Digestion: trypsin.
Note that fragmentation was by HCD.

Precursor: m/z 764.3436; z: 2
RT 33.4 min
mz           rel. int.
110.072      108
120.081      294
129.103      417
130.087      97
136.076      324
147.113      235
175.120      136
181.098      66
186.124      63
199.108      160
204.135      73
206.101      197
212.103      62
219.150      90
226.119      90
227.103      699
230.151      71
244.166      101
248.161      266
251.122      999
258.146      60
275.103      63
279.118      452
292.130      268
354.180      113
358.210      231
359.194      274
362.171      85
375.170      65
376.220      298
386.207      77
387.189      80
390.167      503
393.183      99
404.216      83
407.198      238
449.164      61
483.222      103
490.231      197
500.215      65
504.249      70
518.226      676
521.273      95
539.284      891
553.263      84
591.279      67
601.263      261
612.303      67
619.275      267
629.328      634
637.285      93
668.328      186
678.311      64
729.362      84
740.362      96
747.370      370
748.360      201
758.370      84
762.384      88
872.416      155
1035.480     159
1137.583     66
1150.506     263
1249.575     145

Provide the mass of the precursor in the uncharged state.
1526.673 Da = 2 × (m/z − 1.00728).

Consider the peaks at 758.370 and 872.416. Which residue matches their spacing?
They sit 114.046 apart, and that matches asparagine (N) (residue mass 114.043).

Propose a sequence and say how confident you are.
* MFVDYNEPQQEK | 99%

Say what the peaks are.
imm F at 120.08 | y1-H2O at 129.10 | y1-NH3 at 130.09 | imm Y at 136.08 | y1 at 147.11 | a2 at 251.12 | y2-H2O at 258.15 | b2 at 279.12 | internal PQQ at 354.18 | internal FVD at 362.17 | y3-H2O at 386.21 | y3-NH3 at 387.19 | y3 at 404.22 | internal EPQQ at 483.22 | y5-NH3 at 612.30 | y5 at 629.33 | y6-H2O at 740.36 | y6 at 758.37 | y7 at 872.42 | y8 at 1035.48 | y9 at 1150.51 | y10 at 1249.58

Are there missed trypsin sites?
No.

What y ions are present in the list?
y1, y3, y5, y6, y7, y8, y9 and y10.